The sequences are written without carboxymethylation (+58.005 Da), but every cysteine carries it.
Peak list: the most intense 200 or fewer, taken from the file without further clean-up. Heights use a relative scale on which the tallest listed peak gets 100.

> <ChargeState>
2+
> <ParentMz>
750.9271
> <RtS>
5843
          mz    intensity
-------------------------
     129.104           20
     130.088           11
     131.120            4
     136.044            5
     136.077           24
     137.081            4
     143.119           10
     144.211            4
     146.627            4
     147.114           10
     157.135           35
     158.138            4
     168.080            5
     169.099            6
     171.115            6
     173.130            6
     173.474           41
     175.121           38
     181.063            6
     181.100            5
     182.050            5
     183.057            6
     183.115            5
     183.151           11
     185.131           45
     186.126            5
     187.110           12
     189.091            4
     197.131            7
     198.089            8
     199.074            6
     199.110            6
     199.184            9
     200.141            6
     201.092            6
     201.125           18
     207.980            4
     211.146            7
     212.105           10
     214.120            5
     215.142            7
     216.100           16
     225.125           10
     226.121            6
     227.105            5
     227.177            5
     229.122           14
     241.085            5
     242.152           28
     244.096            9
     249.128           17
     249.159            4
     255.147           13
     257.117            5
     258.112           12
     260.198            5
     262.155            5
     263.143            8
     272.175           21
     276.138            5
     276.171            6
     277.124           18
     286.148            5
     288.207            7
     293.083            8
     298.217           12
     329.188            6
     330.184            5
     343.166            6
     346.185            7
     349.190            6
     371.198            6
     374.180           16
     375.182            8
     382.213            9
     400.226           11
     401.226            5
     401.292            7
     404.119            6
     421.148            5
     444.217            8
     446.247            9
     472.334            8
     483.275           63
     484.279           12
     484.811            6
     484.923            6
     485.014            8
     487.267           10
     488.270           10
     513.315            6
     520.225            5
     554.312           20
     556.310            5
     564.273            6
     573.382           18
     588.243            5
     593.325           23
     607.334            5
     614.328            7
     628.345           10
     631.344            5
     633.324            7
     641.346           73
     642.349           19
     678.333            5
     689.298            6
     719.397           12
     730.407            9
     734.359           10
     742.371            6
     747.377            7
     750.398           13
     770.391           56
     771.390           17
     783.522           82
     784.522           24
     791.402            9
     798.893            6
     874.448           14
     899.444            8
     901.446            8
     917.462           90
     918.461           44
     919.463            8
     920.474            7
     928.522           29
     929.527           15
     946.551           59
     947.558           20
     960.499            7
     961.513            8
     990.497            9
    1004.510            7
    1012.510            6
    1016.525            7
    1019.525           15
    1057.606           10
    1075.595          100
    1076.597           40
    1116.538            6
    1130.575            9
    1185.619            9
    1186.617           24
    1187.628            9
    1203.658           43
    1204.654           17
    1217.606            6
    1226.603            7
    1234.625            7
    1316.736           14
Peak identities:
175.121  y1
288.207  y2
401.292  y3
472.334  y4
573.382  y5
783.522  y7
946.551  y8
1075.595  y9
1203.658  y10
1316.736  y11
185.131  b2
298.217  b3
593.325  y10-H2O++
1012.510  b9-NH3
157.135  a2
371.198  int LQE
374.180  int M(diox)PL
158.138  a2 iso1
375.182  int M(diox)PL iso1
784.522  y7 iso1
947.558  y8 iso1
1076.597  y9 iso1
1204.654  y10 iso1
Plausible peptides:
  ALLQEM(diox)PLTALLR | strong, 90%
Modifications: dioxidation on M6
Molecular formula: C66H117N17O20S
Error: +1.0 ppm
Matched intensity: 31%

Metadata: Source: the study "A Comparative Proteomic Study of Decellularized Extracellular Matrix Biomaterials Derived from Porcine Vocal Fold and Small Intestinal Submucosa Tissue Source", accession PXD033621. Taxon: Sus scrofa. Sample conditions: material: small intestinal submucosa; treatment: decellularized (commercial). Protein cleavage by trypsin. Instrument used: Orbitrap Fusion.